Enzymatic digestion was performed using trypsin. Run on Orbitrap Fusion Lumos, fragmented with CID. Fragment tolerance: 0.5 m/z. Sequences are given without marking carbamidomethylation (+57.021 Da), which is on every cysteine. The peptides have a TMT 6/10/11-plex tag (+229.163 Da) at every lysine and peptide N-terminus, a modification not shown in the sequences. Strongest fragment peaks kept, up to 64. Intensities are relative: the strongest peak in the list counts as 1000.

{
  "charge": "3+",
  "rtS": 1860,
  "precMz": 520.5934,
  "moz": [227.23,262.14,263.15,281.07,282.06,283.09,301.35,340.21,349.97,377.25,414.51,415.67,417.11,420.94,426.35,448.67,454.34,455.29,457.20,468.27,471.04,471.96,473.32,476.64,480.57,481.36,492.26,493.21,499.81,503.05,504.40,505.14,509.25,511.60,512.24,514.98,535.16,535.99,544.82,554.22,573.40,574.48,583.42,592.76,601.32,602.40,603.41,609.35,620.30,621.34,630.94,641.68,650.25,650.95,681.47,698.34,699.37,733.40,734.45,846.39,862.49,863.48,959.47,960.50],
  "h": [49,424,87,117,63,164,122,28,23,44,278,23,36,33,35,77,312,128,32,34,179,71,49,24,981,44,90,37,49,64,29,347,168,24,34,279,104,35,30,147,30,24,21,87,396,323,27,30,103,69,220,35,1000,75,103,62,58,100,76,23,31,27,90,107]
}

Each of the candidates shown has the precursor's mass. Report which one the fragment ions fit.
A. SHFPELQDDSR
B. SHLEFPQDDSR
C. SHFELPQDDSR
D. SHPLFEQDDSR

The answer is A, SHFPELQDDSR. Counting the matched b and y ions gives 20 for A, 11 for B, 16 for C and 13 for D.

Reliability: very high
Labelled peaks: 650.25 [b9++], 480.57 [y8++], 262.14 [y2], 601.32 [b3], 454.34 [b2], 514.98 [precursor-H2O+++], 414.51 [b5++], 471.04 [b6++], 554.22 [y9++], 455.29 [b2 13C], 301.35 [b3++], 535.16 [b7++], 620.30 [y5], 733.40 [y6], 959.47 [y8], 492.26 [y4], 592.76 [b8++], 698.34 [b4], 377.25 [y3], 493.21 [y4 13C], 426.35 [a2], 862.49 [y7], 573.40 [a3]